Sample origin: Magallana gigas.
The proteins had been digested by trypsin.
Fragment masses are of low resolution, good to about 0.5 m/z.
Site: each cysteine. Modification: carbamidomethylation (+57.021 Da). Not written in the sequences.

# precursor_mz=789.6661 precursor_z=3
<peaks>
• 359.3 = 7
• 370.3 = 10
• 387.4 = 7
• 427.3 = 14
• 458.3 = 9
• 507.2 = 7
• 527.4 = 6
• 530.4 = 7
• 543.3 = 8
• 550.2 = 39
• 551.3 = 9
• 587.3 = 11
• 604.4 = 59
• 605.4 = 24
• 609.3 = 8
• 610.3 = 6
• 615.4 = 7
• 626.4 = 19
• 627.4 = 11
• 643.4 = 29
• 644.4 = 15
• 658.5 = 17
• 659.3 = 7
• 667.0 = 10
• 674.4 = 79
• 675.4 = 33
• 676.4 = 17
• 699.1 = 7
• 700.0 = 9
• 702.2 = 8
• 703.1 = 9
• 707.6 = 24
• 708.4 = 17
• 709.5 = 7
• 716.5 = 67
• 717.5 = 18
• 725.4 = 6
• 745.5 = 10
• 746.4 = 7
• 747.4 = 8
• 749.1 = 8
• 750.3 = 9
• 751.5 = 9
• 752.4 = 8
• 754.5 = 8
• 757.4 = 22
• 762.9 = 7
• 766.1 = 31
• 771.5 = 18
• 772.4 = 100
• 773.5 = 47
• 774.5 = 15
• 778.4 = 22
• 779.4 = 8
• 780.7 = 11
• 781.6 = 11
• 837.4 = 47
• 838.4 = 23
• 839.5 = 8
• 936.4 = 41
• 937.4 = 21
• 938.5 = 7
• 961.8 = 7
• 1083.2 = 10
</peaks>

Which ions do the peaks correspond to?
| m/z | ion |
|---|---|
| 507.2 | y4 |
| 750.3 | y6 +NE |
| 837.4 | y7 +S |
| 936.4 | y8 +V |
| 725.4 | y13 2+ |
| 961.8 | y17 2+ |
| 1083.2 | y19 2+ +NE |
| 667.0 | b12 2+ |
| 716.5 | b13 2+ +V |
| 766.1 | b14 2+ +V |
| 543.3 | b5-H2O |
| 838.4 | y7 isotope |
| 937.4 | y8 isotope |

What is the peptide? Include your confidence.
* MANEDDNKGNENVVSNEM(ox)ANR (prob. 99%)

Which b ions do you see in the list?
b12, b13 and b14.